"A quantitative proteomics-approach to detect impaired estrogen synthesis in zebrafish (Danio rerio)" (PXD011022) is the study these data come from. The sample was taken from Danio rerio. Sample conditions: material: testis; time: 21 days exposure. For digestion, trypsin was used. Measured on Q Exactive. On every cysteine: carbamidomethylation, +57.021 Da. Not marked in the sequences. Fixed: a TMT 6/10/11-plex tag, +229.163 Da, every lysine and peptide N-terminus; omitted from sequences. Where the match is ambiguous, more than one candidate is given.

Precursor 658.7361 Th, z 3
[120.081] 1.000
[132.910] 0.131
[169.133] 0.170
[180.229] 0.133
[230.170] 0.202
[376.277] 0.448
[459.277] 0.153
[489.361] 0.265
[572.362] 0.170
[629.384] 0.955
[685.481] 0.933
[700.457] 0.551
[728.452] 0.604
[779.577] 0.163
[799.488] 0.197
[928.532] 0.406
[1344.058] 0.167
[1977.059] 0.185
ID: GTALGVAEFLTPVLK
Match probability: 99%
Competing matches: n/a
Formula: C87[13C]8H158N18[15N]2O24 | Precursor error: -5.2 ppm | Matched intensity: 86% | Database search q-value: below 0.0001 | Protein match: Ubiquitin-like-conjugating enzyme ATG3 (atg3, Q6PFS7) | Location: 10-24 | Measured neutral mass: 1973.186 Da
Labelled peaks: y(1) at 376.277, y(2) at 489.361, y(4) at 685.481, b(3) at 459.277, b(4) at 572.362, b(5) at 629.384, b(6) at 728.452, b(7) at 799.488, b(8) at 928.532, a(6) at 700.457, imm F at 120.081, whole tag at 230.170